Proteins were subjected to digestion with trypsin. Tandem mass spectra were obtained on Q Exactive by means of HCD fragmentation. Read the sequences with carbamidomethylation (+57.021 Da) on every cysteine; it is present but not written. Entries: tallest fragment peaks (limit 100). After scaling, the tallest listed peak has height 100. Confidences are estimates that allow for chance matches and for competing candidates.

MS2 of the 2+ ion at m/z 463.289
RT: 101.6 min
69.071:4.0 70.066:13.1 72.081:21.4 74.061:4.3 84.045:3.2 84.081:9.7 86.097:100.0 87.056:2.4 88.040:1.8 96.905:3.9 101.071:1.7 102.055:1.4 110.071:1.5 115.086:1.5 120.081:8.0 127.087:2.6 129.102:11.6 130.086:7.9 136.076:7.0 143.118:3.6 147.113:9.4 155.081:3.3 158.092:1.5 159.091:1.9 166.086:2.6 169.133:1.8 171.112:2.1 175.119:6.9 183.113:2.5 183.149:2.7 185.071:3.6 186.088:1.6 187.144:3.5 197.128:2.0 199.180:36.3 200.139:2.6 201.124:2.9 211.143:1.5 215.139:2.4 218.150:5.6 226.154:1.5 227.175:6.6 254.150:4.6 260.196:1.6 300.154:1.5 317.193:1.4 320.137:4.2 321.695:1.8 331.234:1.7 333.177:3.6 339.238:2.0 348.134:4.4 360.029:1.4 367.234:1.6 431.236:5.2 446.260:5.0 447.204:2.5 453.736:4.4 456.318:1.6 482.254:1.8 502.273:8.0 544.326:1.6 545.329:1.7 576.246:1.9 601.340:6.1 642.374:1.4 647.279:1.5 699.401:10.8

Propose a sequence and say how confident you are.
#1 IIGPVIDAK (firm, 99%)

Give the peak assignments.
* 86.097 = imm L/I
* 199.180 = a_2
* 72.081 = imm V
* 70.066 = imm P
* 129.102 = y_1-H2O
* 699.401 = y_7
* 84.081 = imm K-NH3
* 147.113 = y_1
* 130.086 = y_1-NH3
* 227.175 = b_2
* 218.150 = y_2
* 446.260 = y_4
* 254.150 = internal-GPV
* 143.118 = internal-IG-CO
* 333.177 = y_3
* 155.081 = internal-GP
* 201.124 = y_2-NH3
* 127.087 = internal-GP-CO
* 200.139 = y_2-H2O
* 171.112 = internal-IG
* 197.128 = internal-PV
* 169.133 = internal-PV-CO
* 321.695 = y_6 2+
* 88.040 = imm D
* 545.329 = y_5
* 367.234 = internal-IGPV
* 300.154 = internal-IDA

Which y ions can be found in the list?
y1, y2, y3, y4, y5, y6 and y7.

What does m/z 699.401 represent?
Assignment for m/z 699.401: y_7, i.e. the last 7 residues (GPVIDAK), charge 1+.

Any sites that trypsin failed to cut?
None.

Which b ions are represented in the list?
b2.